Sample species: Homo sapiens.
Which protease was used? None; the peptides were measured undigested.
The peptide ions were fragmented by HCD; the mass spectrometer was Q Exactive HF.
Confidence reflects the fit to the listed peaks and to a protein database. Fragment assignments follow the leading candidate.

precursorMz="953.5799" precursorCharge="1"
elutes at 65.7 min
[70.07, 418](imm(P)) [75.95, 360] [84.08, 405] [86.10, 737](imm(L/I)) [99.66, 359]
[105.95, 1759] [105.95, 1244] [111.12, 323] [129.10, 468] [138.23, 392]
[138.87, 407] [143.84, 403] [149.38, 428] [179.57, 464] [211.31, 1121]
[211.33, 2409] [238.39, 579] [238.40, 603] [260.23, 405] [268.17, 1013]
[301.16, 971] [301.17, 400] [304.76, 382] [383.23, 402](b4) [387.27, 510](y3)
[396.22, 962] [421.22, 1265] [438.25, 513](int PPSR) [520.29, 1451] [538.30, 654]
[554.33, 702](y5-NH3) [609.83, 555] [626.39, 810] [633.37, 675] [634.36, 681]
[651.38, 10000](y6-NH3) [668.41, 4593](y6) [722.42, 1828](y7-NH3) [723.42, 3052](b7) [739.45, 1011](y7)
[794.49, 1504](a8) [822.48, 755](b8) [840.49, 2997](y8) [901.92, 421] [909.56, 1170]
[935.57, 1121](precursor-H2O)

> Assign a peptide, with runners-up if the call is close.
ITAPPSRVL (firm, 99%)

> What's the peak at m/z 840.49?
At m/z 840.49: y8, corresponding to the last 8 residues (TAPPSRVL), charge 1+.

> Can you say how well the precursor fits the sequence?
Calculated m/z: 953.5778; error: +2.2 ppm.

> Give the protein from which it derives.
Stearoyl-CoA desaturase (SCD, O00767), residues 20 to 28.